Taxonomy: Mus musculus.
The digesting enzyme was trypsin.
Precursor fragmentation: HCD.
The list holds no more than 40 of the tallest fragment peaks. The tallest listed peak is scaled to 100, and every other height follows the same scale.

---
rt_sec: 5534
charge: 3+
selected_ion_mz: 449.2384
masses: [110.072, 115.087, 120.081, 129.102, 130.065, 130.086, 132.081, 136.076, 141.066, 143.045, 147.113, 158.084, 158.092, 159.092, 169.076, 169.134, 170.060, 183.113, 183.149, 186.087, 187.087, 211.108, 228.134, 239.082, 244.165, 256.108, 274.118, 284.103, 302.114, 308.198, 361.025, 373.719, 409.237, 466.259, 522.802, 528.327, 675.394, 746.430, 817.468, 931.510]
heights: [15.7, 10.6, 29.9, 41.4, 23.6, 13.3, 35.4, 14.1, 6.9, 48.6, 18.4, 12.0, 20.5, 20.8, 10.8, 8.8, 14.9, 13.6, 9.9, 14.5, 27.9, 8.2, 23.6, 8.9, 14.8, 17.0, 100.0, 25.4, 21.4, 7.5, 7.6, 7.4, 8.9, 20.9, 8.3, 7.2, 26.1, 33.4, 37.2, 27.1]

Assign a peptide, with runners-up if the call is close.
DWINAAFRAGPK
Probability correct: 99%

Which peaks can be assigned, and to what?
120.081 [immonium F]; 129.102 [y1-H2O]; 130.086 [y1-NH3]; 147.113 [y1]; 158.092 [internal NA-CO]; 159.092 [immonium W]; 186.087 [internal NA]; 228.134 [internal IN]; 244.165 [y2]; 274.118 [a2]; 284.103 [b2-H2O]; 302.114 [b2]; 373.719 [y7²⁺]; 409.237 [y8²⁺]; 466.259 [y9²⁺]; 522.802 [y10²⁺]; 528.327 [y5]; 675.394 [y6]; 746.430 [y7]; 817.468 [y8]; 931.510 [y9]

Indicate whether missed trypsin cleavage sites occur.
1 found, after R8.

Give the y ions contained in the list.
y1, y2, y5, y6, y7, y8, y9 and y10.